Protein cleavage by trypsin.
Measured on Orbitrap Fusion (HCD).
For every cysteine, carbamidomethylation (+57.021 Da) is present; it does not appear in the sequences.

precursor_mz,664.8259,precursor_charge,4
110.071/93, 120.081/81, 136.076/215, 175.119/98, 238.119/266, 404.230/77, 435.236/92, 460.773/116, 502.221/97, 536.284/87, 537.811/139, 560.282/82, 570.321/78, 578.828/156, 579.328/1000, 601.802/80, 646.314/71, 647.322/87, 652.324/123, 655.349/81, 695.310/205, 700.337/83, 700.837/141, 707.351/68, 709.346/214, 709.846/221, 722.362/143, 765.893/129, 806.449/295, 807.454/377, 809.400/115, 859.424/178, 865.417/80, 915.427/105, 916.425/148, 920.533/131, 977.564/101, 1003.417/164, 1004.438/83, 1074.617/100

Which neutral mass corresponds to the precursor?
Applying (m/z − 1.00728) × 4 yields 2655.274 Da.

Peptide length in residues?
A total of 24 residues.

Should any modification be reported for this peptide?
No, nothing to report.

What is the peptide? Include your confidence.
GTSHPTNLGSSSLNTTEIHWTPYR (prob. 99%)

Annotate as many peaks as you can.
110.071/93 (imm. H), 120.081/81 (?), 136.076/215 (imm. Y), 175.119/98 (y1), 238.119/266 (?), 404.230/77 (?), 435.236/92 (y3), 460.773/116 (?), 502.221/97 (?), 536.284/87 (y4), 537.811/139 (?), 560.282/82 (?), 570.321/78 (?), 578.828/156 (?), 579.328/1000 (?), 601.802/80 (y9²⁺), 646.314/71 (?), 647.322/87 (?), 652.324/123 (y10²⁺), 655.349/81 (?), 695.310/205 (b7), 700.337/83 (y11-H2O²⁺), 700.837/141 (y11-NH3²⁺), 707.351/68 (?), 709.346/214 (y11²⁺), 709.846/221 (y11²⁺ M+1), 722.362/143 (y5), 765.893/129 (y12²⁺), 806.449/295 (?), 807.454/377 (?), 809.400/115 (y13²⁺), 859.424/178 (y6), 865.417/80 (b9), 915.427/105 (?), 916.425/148 (y16-NH3²⁺), 920.533/131 (?), 977.564/101 (?), 1003.417/164 (?), 1004.438/83 (?), 1074.617/100 (?)

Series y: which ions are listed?
y1, y3, y4, y5, y6, y9, y10, y11, y12 and y13.

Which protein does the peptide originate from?
Vinexin (Sorbs3, A6HTJ5), residues 657 to 680.

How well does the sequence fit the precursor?
Calculated m/z: 664.8242; error: +2.5 ppm.

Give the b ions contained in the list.
b7 and b9.